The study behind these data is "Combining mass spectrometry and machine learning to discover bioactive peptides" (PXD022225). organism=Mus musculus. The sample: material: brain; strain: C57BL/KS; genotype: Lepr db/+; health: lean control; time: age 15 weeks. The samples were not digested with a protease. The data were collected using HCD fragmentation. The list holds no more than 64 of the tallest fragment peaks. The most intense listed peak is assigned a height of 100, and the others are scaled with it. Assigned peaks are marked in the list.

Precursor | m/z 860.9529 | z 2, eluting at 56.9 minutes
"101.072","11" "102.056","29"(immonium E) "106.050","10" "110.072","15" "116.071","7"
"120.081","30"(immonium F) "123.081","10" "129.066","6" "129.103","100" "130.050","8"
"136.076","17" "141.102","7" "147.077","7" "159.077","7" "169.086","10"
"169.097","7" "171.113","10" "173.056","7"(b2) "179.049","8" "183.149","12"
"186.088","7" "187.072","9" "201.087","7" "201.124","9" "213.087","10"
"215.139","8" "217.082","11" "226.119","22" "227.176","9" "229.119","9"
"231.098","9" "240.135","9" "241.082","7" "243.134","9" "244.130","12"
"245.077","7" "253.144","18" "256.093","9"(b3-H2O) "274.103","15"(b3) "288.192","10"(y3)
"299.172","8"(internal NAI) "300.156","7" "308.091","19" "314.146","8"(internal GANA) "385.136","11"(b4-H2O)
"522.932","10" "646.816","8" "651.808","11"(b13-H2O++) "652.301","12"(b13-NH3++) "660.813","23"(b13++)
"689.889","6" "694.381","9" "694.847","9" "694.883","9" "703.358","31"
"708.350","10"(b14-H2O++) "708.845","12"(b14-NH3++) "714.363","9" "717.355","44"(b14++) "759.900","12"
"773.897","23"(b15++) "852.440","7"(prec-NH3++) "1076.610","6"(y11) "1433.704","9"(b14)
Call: DGTENKSKFGANAILGV
ID confidence: probable, 90%
Mods: none
Formula: C74H121N21O26
Calculated monoisotopic mass: 1719.8792 Da
Error: +7.0 ppm
Bond coverage: 6 of 16
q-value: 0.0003